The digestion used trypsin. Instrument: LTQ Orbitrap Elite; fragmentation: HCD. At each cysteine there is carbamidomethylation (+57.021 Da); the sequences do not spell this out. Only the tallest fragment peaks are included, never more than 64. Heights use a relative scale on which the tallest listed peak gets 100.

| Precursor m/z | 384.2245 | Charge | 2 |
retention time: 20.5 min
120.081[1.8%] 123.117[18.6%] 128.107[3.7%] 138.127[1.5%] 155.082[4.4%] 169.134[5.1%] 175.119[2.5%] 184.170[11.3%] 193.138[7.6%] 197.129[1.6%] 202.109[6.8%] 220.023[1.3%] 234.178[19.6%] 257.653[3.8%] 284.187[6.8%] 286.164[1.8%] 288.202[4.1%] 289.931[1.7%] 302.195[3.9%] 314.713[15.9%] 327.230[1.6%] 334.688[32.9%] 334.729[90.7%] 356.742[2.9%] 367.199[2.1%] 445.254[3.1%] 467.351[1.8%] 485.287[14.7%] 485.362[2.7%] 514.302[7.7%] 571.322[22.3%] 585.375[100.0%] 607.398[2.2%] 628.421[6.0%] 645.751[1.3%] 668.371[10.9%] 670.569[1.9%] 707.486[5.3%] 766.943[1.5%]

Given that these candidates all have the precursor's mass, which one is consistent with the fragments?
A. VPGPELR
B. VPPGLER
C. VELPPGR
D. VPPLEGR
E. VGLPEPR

A
Ion matches (b and y): 9 for A, 6 for B, 3 for C, 6 for D and 3 for E.

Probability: 0.95
Matched peaks:
334.688,y_6(2+)
571.322,y_5
668.371,y_6
514.302,y_4
169.134,a_2
288.202,y_2
257.653,y_4(2+)
175.119,y_1
286.164,y_5(2+)
197.129,b_2